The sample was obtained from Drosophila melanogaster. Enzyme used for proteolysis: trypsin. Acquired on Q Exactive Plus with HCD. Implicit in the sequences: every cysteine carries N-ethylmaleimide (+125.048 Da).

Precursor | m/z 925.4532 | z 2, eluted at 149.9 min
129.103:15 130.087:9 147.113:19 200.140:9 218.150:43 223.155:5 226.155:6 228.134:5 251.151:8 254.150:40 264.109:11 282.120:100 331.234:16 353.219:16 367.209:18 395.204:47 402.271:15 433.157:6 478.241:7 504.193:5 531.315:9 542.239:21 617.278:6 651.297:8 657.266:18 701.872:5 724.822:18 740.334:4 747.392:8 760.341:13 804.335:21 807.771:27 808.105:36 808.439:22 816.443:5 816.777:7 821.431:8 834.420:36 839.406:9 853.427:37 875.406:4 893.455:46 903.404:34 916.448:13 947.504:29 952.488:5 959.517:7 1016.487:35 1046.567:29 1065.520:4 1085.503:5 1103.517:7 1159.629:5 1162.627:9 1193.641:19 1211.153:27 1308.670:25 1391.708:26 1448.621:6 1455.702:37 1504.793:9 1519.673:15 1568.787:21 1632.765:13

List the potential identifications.
SGHIM(ox)DFVISSEEAIAK [near certain]

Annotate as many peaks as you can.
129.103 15 y1-H2O
130.087 9 y1-NH3
147.113 19 y1
200.140 9 y2-H2O
218.150 43 y2
223.155 5 int(HI-CO)
226.155 6 ?
228.134 5 ?
251.151 8 int(HI)
254.150 40 ?
264.109 11 b3-H2O
282.120 100 b3
331.234 16 y3
353.219 16 ?
367.209 18 a4
395.204 47 b4
402.271 15 y4
433.157 6 int(SSEE)
478.241 7 b5-CH4SO
504.193 5 ?
531.315 9 y5
542.239 21 b5
617.278 6 ?
651.297 8 b12-H2O(2+)
657.266 18 b6
701.872 5 ?
724.822 18 b13(2+)
740.334 4 b7-CH4SO
747.392 8 y7
760.341 13 b14(2+)
804.335 21 b7
807.771 27 ?
808.105 36 ?
808.439 22 ?
816.443 5 ?
816.777 7 ?
821.431 8 y15-CH4SO(2+)
834.420 36 y8
839.406 9 b8-CH4SO
853.427 37 y15(2+)
875.406 4 a8
893.455 46 parent-CH4SO(2+)
903.404 34 b8
916.448 13 parent-H2O(2+)
947.504 29 y9
952.488 5 b9-CH4SO
959.517 7 ?
1016.487 35 b9
1046.567 29 y10
1065.520 4 ?
1085.503 5 b10-H2O
1103.517 7 b10
1159.629 5 ?
1162.627 9 ?
1193.641 19 y11
1211.153 27 ?
1308.670 25 y12
1391.708 26 y13-CH4SO
1448.621 6 ?
1455.702 37 y13
1504.793 9 y14-CH4SO
1519.673 15 b14
1568.787 21 y14
1632.765 13 b15

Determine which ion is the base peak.
m/z 282.120 represents b3, namely the first 3 residues (SGH), charge 1+.

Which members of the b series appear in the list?
b3, b4, b5, b6, b7, b8, b9, b10, b13, b14 and b15.

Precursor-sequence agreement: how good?
The theoretical value, m/z 925.4537, yields a relative error of -0.5 ppm.

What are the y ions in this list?
y1, y2, y3, y4, y5, y7, y8, y9, y10, y11, y12, y13, y14 and y15.